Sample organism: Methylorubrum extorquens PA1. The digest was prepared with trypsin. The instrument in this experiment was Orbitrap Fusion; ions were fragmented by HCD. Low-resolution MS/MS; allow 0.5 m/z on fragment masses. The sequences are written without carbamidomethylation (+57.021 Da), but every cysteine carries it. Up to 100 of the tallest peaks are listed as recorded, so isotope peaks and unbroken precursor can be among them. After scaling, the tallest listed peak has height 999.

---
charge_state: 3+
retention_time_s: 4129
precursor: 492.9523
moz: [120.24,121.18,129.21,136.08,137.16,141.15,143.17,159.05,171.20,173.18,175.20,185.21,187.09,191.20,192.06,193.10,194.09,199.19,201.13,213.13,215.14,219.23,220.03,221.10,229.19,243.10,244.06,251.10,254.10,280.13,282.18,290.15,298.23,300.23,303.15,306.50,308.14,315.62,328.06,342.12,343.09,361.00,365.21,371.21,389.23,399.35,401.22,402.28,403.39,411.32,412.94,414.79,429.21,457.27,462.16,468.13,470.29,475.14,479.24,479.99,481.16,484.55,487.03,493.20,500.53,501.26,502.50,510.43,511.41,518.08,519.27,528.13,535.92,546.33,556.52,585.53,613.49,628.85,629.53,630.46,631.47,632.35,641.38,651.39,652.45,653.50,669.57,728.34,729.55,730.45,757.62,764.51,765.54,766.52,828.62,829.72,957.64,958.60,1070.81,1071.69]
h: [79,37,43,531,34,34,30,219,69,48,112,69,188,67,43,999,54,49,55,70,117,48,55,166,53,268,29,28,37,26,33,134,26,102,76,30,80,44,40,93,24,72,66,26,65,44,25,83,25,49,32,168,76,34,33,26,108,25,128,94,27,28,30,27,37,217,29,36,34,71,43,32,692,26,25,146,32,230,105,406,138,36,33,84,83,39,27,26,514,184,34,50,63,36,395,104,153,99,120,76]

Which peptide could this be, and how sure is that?
GYSVLEVVEVVKR
Estimated probability: 99%
Other candidates: -

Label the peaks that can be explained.
immonium Y 136.08
y1 175.20
a2 193.10
b2 221.10
b3-H2O 290.15
b3 308.14
b4-H2O 389.23
y3 402.28
y3 13C 403.39
y7²⁺ 414.79
y8²⁺ 479.24
y9²⁺ 535.92
y10²⁺ 585.53
y11²⁺ 628.85
y5 630.46
y5 13C 631.47
y6 729.55
y7 828.62
y7 13C 829.72
y8 957.64
y9 1070.81
y9 13C 1071.69

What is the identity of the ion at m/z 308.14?
What appears at m/z 308.14 is b3, namely the first 3 residues (GYS), charge 1+.

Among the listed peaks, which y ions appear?
y1, y3, y5, y6, y7, y8, y9, y10 and y11.